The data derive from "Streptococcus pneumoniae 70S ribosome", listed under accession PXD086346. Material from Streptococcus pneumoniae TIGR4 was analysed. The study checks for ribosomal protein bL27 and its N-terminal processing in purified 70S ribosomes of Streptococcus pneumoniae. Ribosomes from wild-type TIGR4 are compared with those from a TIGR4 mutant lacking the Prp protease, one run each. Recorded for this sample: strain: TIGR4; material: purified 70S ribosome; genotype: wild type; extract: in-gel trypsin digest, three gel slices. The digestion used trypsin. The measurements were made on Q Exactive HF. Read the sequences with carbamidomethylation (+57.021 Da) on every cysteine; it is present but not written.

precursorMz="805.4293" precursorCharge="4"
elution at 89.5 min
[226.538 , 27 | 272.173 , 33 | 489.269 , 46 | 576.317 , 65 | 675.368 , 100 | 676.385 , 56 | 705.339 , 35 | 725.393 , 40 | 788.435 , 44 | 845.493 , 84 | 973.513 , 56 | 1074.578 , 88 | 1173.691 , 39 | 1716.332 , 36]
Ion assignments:
- 675.368: y6
- 1074.578: y10
- 845.493: y8
- 576.317: y5
- 973.513: y9
- 489.269: y4
Plausible peptides:
1. LTVGETAIAIGSPLGSEYANTVTQGIVSSLNR, 30%
2. LTVGETAIAIGSPLGSEYANTVTQGIVSSINR, 30%
I/L variants: identical fragment masses.